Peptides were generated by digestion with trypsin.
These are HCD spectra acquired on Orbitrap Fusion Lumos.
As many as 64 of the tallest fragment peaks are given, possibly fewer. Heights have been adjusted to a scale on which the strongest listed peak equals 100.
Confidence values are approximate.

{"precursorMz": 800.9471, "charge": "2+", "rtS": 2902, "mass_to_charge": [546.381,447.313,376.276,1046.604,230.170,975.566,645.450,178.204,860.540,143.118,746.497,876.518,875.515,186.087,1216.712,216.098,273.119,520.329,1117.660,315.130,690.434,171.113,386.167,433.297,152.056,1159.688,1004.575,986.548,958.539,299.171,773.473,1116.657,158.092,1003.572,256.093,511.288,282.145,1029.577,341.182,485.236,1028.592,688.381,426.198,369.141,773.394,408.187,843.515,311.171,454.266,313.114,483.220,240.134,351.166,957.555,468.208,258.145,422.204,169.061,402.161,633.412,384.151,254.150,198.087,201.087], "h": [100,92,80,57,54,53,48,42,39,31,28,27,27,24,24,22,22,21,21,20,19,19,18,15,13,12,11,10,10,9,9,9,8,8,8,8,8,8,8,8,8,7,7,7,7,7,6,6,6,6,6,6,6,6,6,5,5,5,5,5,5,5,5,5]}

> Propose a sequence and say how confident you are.
NAEAVLQGQGLSGK(tmt) 0.99

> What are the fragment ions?
| m/z | ion |
|---|---|
| 376.276 | y1 |
| 433.297 | y2 |
| 520.329 | y3 |
| 633.412 | y4 |
| 690.434 | y5 |
| 875.515 | y7 |
| 1003.572 | y8 |
| 1116.657 | y9 |
| 186.087 | b2 |
| 315.130 | b3 |
| 386.167 | b4 |
| 485.236 | b5 |
| 986.548 | y8-17 |
| 169.061 | b2-17 |
| 369.141 | b4-17 |
| 468.208 | b5-17 |
| 158.092 | a2 |
| 240.134 | int. GLS-18 |
| 258.145 | int. GLS |
| 299.171 | int. LQG |
| 230.170 | tag ion |
| 876.518 | y7 iso1 |

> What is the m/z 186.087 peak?
At m/z 186.087: b2, corresponding to the first 2 residues (NA), charge 1+.